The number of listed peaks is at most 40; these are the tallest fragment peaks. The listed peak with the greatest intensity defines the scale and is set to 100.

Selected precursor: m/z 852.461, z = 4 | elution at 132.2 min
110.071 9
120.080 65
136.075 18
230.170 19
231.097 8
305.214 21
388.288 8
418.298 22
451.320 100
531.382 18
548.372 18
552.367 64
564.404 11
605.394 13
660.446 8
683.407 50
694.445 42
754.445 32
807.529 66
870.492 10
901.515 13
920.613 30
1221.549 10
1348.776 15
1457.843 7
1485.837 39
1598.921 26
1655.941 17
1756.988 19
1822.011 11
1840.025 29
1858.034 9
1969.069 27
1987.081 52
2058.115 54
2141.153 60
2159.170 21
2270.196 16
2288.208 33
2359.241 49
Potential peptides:
#1 [+304.2071]-ILYLINQGEHLGTTEATEAFFAMTK[+304.2071] (confidence 99%)
Explained intensity: 91%
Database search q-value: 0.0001
Protein: Coatomer subunit gamma-1 (Copg1, Q9QZE5)
Location: 51-75
Protein's organism: Mus musculus
Measured neutral mass: 3405.815 Da
Order not shown by the fragments: N6-E9
Ion assignments: y(1) = 451.320, b(4) = 807.529, immonium F = 120.080, y(2) = 552.367, b(17)-H2O = 2141.153, b(16) = 2058.115, b(15) = 1987.081, y(3) = 683.407, b(19) = 2359.241, b(3) = 694.445, b(10) = 1485.837, b(18) = 2288.208, y(4) = 754.445, b(5) = 920.613, b(14)-H2O = 1840.025, b(15)-H2O = 1969.069, b(11) = 1598.921, b(1) = 418.298, b(17) = 2159.170, whole tag = 305.214, b(13) = 1756.988, immonium Y = 136.075, b(2) = 531.382, b(12) = 1655.941, b(18)-H2O = 2270.196, b(9) = 1348.776, y(5) = 901.515, b(13)-NH3(2+) = 870.492, immonium H = 110.071, b(14) = 1858.034, internal TE = 231.097, a(10) = 1457.843

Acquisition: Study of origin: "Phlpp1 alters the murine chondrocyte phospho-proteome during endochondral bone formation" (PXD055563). Organism of origin: Mus musculus. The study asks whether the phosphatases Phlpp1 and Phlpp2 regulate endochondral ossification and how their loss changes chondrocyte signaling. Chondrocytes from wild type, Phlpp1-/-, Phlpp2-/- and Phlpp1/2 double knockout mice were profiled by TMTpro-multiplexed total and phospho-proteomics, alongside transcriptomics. Protease used: trypsin. Instrument used: Orbitrap Fusion Lumos.